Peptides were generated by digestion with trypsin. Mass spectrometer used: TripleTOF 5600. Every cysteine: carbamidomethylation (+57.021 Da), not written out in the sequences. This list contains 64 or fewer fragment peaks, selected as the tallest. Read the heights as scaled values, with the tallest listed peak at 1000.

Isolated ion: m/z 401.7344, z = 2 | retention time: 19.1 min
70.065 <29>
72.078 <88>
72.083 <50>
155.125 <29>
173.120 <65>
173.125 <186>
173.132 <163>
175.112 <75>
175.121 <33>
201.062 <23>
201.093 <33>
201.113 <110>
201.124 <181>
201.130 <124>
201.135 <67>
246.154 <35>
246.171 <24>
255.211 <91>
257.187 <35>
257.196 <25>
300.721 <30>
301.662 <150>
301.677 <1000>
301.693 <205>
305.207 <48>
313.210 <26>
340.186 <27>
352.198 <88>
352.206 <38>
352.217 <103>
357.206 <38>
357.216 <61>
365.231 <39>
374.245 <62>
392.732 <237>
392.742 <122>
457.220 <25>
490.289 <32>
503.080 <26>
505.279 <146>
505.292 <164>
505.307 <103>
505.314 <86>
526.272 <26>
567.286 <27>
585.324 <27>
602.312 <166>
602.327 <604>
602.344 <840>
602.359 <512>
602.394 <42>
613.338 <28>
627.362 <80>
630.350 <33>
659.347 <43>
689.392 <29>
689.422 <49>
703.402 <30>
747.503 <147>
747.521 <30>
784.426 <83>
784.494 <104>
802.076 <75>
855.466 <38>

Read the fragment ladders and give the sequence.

Since the precursor at m/z 401.7344 has charge 2+, its neutral mass is 801.454 Da.

y series, C-terminal residue first, counted from water plus a proton (19.018):
y1 175.121: +156.103 = R
y2 246.154: +71.033 = A
y3 374.245: +128.091 = K
y4 505.292: +131.047 = M
y5 602.344: +97.052 = P
y6 703.402: +101.058 = T
From the last y ion up to MH+: 99.06 = V

So the match is VTPMKAR, and its mass works out to 801.453 Da.

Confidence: 0.99
Annotated peaks: 70.065 Imm-P, 72.083 Imm-V, 173.125 a(2), 175.121 y(1), 201.124 b(2), 246.154 y(2), 301.677 y(5)^2+, 352.198 y(6)^2+, 374.245 y(3), 392.732 prec-H2O^2+, 505.292 y(4), 585.324 y(5)-NH3, 602.344 y(5), 703.402 y(6)